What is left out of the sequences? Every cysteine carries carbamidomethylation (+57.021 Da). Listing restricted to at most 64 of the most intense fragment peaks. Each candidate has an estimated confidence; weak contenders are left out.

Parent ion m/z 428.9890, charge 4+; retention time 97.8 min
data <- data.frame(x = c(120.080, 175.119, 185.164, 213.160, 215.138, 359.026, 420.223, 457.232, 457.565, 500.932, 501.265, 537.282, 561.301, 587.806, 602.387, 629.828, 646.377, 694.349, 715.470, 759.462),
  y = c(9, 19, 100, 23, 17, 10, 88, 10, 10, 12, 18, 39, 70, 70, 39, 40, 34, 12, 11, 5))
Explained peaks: y1 = 175.119; y9^2 = 561.301; y10^2 = 629.828; y10^3 = 420.223; y11^2 = 694.349; y12^3 = 500.932; b2 = 213.160; a2 = 185.164; y12^3 isotope = 501.265
Peptide: IVLEHGAHPWELRR - 90%
PTMs: none | Molecular formula: C78H121N25O19 | Calculated mass: 1711.9271 Da | Error: -0.1 ppm | Bond coverage: 5 of 13 | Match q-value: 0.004 | Organism: Pseudomonas putida | Measured neutral mass: 1711.927 Da

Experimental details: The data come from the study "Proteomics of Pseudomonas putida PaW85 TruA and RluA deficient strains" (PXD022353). The origin of the sample is Pseudomonas putida KT2440. Sample details: strain: PaW85 (KT2440 isogenic); material: whole cells; genotype: truA deletion; medium: M9 glucose + casamino acids; time: mid-log phase. Digestion protease: trypsin. MS instrument: LTQ Orbitrap XL.